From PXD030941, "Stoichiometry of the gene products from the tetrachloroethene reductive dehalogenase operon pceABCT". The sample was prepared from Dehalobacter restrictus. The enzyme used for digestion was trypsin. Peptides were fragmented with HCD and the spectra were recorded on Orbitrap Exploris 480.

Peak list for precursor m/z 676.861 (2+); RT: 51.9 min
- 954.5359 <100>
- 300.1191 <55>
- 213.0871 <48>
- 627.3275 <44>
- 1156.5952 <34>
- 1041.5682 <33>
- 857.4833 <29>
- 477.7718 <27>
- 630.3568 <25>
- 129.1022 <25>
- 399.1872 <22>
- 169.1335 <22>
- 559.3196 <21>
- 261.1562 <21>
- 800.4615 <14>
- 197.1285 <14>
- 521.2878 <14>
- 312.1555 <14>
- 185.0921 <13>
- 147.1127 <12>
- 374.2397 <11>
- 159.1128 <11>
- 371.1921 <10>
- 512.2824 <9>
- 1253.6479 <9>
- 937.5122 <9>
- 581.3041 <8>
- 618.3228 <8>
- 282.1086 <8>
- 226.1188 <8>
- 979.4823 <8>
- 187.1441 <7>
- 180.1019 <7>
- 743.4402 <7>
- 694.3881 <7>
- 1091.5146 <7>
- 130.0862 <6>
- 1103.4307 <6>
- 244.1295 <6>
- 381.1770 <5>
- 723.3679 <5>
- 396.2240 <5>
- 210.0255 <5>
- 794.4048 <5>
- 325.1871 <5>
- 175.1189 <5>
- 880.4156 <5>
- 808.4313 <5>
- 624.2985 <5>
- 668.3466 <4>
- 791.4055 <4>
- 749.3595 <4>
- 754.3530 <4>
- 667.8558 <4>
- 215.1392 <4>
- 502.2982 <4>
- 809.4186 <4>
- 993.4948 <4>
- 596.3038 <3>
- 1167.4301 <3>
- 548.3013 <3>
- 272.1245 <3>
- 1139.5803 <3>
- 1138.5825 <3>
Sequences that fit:
* VPDSPGGLAGQLNK (99%)
Modifications: none; Calculated mass: 1351.7096 Da; Share of listed intensity explained: 86%; Bonds covered: 13 of 13; Species: Dehalobacter restrictus; Observed mass: 1351.707 Da; Residues whose order the peaks leave open: none
Explained peaks:
147.11 y1
261.16 y2
374.24 y3
502.30 y4
559.32 y5
630.36 y6
743.44 y7
800.46 y8
857.48 y9
954.54 y10
477.77 y10^2
1041.57 y11
521.29 y11^2
1156.60 y12
1253.65 y13
627.33 y13^2
197.13 b2
312.16 b3
399.19 b4
723.37 b8
794.40 b9
979.48 b11
129.10 y1-H2O
130.09 y1-NH3
244.13 y2-NH3
937.51 y10-NH3
512.28 y11-H2O^2
1138.58 y12-H2O
618.32 y13-H2O^2
381.18 b4-H2O
169.13 a2
371.19 a4
667.86 precursor-H2O^2
668.35 precursor-NH3^2
185.09 int SP
213.09 int PD
282.11 int PDS-H2O
300.12 int PDS
325.19 int PGGL
396.22 int PGGLA
1139.58 y12-H2O isotope